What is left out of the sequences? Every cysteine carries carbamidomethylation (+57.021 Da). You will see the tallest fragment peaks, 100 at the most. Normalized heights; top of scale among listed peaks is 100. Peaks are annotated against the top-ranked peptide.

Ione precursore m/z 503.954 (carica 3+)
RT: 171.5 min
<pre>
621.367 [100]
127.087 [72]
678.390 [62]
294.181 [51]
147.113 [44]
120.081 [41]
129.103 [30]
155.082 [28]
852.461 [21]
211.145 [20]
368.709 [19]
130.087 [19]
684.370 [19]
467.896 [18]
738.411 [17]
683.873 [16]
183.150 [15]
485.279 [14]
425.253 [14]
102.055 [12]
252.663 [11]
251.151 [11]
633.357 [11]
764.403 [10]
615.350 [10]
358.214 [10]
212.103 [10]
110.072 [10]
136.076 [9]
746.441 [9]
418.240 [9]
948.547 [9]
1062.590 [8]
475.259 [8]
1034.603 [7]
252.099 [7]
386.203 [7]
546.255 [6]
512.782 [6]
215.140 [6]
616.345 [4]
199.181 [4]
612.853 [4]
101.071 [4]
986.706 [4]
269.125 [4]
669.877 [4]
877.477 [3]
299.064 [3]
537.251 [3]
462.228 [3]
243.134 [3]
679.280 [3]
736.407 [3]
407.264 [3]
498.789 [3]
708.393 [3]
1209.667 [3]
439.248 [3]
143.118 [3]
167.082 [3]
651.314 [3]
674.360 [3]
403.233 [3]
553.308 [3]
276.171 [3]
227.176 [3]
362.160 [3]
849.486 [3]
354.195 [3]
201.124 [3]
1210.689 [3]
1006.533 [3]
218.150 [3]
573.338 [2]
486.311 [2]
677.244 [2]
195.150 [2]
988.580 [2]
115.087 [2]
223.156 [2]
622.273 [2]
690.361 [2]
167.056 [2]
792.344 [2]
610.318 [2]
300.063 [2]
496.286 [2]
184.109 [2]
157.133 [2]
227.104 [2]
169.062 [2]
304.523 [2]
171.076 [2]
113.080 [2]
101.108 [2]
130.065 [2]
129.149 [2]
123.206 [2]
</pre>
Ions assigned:
621.367	y10++
127.087	a2
678.390	y11++
294.181	y2
147.113	y1
120.081	Imm-F
129.103	y1-H2O
155.082	b2
211.145	internal PL
130.087	y1-NH3
738.411	internal PRELLE
183.150	internal PL-CO
102.055	Imm-E
252.663	y4++
633.357	y5
764.403	b7
615.350	y5-H2O
358.214	internal PLF
212.103	internal PN
746.441	y6
252.099	b3-NH3
215.140	internal EL-CO
199.181	internal LL-CO
612.853	y10-NH3++
269.125	b3
669.877	y11-NH3++
243.134	internal EL
736.407	a7
407.264	y3
439.248	b8++
651.314	b6
276.171	y2-H2O
227.176	internal LL
1006.533	b9
486.311	y4-H2O
988.580	y8
496.286	internal PREL
184.109	internal PN-CO
227.104	internal EP
101.108	Imm-K
Interpretation: GPNPRELLEPLFK - confident, 99%
Modifications: none
Intensity explained: 67%
Bonds covered: 10 of 12
Source protein: Endoplasmic reticulum lectin 1 (ERLEC1, Q96DZ1)
Observed mass: 1508.840 Da
Stretches of unproven order: G1-P2, P4-R5

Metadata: Taxon: Homo sapiens. Sample conditions: method: Q Exactive, LC-MS/MS. Cleaved with trypsin. Note that fragmentation was by HCD.